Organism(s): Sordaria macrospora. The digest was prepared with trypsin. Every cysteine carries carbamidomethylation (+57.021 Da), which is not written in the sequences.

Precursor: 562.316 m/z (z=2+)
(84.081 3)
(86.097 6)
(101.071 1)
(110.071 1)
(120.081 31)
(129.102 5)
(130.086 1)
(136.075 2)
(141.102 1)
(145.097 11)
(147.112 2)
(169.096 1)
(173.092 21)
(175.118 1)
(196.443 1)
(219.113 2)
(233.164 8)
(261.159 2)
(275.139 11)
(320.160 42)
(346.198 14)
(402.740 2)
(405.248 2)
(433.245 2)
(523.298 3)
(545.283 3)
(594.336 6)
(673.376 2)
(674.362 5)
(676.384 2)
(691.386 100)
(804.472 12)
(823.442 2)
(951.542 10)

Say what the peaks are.
147.112,y1
523.298,y4
594.336,y5
691.386,y6
346.198,y6^2+
804.472,y7
402.740,y7^2+
951.542,y8
173.092,b2
320.160,b3
433.245,b4
129.102,y1-H2O
130.086,y1-NH3
674.362,y6-NH3
145.097,a2
405.248,a4
141.102,int PA-CO
169.096,int PA
219.113,int AF
233.164,int FL-CO
261.159,int FL
545.283,int PAGYR
84.081,imm(K-NH3)
86.097,imm(L/I)
120.081,imm(F)
136.075,imm(Y)

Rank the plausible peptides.
* TAFLPAGYRK: 0.99

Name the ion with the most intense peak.
m/z 691.386 is y6: the last 6 residues (PAGYRK), charge 1+.

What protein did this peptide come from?
Uncharacterized protein (SMACR_04869, A0A8S9A0G9), residues 342 to 351.

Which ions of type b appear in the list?
b2, b3 and b4.

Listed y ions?
y1, y4, y5, y6, y7 and y8.